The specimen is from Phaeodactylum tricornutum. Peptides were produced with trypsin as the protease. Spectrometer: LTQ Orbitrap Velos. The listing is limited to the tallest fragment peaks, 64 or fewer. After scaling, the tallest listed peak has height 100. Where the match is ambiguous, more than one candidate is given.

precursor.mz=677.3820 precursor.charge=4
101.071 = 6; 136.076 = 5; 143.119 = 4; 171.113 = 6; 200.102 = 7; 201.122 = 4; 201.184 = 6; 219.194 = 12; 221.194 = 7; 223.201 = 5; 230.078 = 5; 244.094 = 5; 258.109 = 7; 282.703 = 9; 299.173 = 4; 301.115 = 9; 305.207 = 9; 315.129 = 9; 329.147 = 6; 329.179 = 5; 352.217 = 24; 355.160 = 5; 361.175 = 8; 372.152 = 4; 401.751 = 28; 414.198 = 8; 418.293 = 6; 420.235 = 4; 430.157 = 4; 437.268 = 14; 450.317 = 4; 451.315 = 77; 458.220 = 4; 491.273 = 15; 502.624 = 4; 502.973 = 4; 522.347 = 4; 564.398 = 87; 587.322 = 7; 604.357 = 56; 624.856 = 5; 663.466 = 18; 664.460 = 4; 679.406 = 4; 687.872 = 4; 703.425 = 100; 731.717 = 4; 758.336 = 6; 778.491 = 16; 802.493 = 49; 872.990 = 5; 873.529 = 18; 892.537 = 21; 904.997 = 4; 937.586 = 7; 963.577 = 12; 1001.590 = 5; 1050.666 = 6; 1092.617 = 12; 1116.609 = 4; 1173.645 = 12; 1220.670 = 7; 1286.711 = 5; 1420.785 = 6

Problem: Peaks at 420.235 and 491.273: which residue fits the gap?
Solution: The spacing comes out at 71.038. That corresponds to alanine (A), residue mass 71.037.

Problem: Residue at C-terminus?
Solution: K (lysine).

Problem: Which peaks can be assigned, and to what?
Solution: 451.315 (y1 +K[iTRAQ8plex]), 564.398 (y2 +L), 282.703 (y2++), 663.466 (y3 +V), 778.491 (y4 +D), 892.537 (y5 +N), 963.577 (y6 +A), 1092.617 (y7 +E), 1220.670 (y8 +Q), 1420.785 (y10 +SL), 420.235 (b1 +[iTRAQ8plex]-D), 491.273 (b2 +A), 604.357 (b3 +L), 703.425 (b4 +V), 802.493 (b5 +V), 873.529 (b6 +A), 1001.590 (b7 +Q), 1116.609 (b8 +D), 1286.711 (b10 +GI), 171.113 (internal VA), 200.102 (internal AQ), 201.122 (internal IS), 258.109 (internal QE), 301.115 (internal QDG), 315.129 (internal AQD), 329.179 (internal SLQ), 372.152 (internal AQDG), 414.198 (internal VAQD), 430.157 (internal EAND), 458.220 (internal SLQE), 101.071 (immonium Q)

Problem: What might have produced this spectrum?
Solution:
  [iTRAQ8plex]-DALVVAQDGISLQEANDVLK[iTRAQ8plex] (confident, 99%)

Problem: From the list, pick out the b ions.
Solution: b1, b2, b3, b4, b5, b6, b7, b8 and b10.

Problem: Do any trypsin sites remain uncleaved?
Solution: No.

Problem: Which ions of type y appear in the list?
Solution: y1, y2, y3, y4, y5, y6, y7, y8 and y10.

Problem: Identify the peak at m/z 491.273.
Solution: The peak at m/z 491.273 belongs to b2, i.e. the first 2 residues (DA), charge 1+.